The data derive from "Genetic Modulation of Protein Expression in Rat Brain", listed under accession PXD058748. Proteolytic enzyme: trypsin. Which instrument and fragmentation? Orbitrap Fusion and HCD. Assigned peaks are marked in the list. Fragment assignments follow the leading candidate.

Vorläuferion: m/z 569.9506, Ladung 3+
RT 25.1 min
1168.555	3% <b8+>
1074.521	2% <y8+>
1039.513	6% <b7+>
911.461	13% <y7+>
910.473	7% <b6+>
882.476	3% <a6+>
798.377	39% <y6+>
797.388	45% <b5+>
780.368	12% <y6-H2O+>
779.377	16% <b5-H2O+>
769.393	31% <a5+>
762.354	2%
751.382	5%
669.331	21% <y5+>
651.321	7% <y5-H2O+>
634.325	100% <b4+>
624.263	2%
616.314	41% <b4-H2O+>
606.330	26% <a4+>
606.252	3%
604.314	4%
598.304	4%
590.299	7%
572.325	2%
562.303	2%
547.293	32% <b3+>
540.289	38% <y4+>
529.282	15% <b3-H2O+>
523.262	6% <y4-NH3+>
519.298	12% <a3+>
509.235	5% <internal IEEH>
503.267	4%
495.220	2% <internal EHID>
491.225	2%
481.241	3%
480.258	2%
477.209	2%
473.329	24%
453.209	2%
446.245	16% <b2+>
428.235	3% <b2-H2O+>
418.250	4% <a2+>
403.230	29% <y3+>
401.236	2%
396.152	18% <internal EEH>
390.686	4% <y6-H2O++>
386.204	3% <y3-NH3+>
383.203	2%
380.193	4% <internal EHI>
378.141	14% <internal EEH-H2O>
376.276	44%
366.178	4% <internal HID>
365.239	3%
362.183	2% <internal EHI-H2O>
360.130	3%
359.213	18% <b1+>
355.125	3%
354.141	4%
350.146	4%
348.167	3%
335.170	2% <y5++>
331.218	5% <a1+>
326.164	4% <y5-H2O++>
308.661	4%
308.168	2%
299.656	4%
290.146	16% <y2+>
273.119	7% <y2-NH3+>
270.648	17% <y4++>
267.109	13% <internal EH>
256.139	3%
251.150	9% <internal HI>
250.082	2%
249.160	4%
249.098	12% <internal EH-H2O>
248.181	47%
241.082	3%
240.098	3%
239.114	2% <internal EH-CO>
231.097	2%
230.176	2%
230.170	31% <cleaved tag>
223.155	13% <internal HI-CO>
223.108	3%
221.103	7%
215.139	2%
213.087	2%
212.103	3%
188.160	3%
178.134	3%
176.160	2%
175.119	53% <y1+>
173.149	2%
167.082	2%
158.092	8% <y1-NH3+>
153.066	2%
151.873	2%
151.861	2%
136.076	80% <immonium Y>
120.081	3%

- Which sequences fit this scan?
  (tmt)-ESTSYIEEHIDR
Confidence in the match: very strong
Not ruled out: none in contention

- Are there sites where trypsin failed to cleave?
  None were missed.